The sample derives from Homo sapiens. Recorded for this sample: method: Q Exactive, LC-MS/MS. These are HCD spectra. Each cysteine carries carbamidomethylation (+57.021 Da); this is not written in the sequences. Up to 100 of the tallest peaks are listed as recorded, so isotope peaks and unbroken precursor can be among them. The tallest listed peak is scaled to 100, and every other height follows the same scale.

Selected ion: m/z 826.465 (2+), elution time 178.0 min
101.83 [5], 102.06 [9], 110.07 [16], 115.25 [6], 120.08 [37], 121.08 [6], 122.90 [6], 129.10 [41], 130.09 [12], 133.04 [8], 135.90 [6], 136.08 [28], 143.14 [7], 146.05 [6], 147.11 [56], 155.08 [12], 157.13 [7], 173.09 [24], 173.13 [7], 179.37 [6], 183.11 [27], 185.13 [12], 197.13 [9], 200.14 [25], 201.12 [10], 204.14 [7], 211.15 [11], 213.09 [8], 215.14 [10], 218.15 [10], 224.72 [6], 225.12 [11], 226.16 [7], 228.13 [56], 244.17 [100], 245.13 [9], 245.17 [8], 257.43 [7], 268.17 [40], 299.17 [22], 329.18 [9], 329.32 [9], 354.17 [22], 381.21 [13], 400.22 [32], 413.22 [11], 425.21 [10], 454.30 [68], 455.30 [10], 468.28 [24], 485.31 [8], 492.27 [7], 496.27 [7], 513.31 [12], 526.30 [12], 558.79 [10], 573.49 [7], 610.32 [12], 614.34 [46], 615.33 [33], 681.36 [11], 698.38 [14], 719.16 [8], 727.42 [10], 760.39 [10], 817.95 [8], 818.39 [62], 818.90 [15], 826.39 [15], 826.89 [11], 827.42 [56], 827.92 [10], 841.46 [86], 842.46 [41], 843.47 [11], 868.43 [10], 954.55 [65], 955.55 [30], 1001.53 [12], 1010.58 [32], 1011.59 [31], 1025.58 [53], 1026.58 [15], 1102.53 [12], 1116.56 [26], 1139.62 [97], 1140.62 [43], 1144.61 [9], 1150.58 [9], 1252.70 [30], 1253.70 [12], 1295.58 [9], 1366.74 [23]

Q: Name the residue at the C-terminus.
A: Lysine, K.

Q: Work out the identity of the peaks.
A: 129.10 y1-H2O | 130.09 y1-NH3 | 133.04 Imm-C(cam) | 147.11 y1 | 155.08 b2-H2O | 157.13 internal AI-CO | 173.09 b2 | 185.13 internal AI | 197.13 internal TL-H2O | 200.14 internal LN-CO | 211.15 internal PL | 215.14 internal TL | 226.16 y2-H2O | 228.13 internal LN | 244.17 y2 | 245.17 y2 iso1 | 268.17 b3-H2O | 299.17 internal LNA | 329.18 internal TLN | 400.22 b4 | 413.22 internal NLNA | 454.30 y4 | 455.30 y4 iso1 | 485.31 a5 | 496.27 b5-NH3 | 513.31 b5 | 610.32 b6-NH3 | 614.34 y5 | 681.36 b7-NH3 | 698.38 b7 | 727.42 y6 | 817.95 precursor-NH3++ | 841.46 y7 | 842.46 y7 iso1 | 843.47 y7 iso2 | 954.55 y8 | 955.55 y8 iso1 | 1025.58 y9 | 1026.58 y9 iso1 | 1139.62 y10 | 1140.62 y10 iso1 | 1252.70 y11 | 1253.70 y11 iso1 | 1366.74 y12

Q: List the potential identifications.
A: ATLNLNAINLCPLPK
Confidence: 0.99
Other possibilities: none found